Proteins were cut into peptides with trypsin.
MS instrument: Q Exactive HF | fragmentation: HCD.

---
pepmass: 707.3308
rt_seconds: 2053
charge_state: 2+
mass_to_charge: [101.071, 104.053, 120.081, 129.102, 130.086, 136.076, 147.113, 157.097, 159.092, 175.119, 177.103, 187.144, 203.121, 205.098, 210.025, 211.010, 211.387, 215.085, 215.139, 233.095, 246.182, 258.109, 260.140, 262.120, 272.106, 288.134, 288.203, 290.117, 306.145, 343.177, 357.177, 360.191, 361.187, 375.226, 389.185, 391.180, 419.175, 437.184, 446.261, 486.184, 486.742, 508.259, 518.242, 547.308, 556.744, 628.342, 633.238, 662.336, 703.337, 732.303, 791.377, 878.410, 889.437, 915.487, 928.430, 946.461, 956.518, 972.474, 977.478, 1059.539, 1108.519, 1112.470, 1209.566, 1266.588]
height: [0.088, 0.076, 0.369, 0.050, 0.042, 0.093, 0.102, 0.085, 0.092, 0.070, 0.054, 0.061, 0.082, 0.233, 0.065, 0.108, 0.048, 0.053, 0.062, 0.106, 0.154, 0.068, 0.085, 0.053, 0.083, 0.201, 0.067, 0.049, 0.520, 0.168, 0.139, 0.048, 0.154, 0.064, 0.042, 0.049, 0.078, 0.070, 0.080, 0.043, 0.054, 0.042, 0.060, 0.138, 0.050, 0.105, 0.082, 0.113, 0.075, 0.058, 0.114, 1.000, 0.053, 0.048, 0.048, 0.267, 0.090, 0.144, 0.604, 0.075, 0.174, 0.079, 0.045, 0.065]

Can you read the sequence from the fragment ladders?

Converting the precursor at m/z 707.3308 (2+) to neutral mass gives 1412.647 Da.

Take water plus a proton (19.018) as the start and read the y series from the C-terminus:
y1 147.113: +128.095 = K
y2 246.182: +99.069 = V
y3 375.226: +129.044 = E
y4 446.261: +71.035 = A
y5 547.308: +101.047 = T
y6 662.336: +115.028 = D
y7 791.377: +129.041 = E
y8 878.410: +87.033 = S
y9 977.478: +99.068 = V
y10 1108.519: +131.041 = M
y11 1209.566: +101.047 = T
y12 1266.588: +57.022 = G
Beyond the last y ion, up to the whole peptide (MH+): 147.07 = F

We read the b series from the N-terminus, starting from a proton (1.007):
b2 205.098: +204.091 = a gap that could be F + G
b3 306.145: +101.047 = T
b4 437.184: +131.039 = M

It matches FGTMVSEDTAEVK, which is 1412.649 Da by calculation.

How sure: 0.99
Matched peaks:
Imm-M 104.053
Imm-F 120.081
y1-H2O 129.102
y1-NH3 130.086
y1 147.113
a2 177.103
b2 205.098
internal TM-H2O 215.085
internal TM 233.095
y2 246.182
internal GTM-H2O 272.106
b3-H2O 288.134
internal GTM 290.117
b3 306.145
y3 375.226
internal GTMV 389.185
b4-H2O 419.175
b4 437.184
y4 446.261
b5-H2O 518.242
y5 547.308
y6 662.336
y7 791.377
y8 878.410
y9 977.478
y10 1108.519
y11 1209.566
y12 1266.588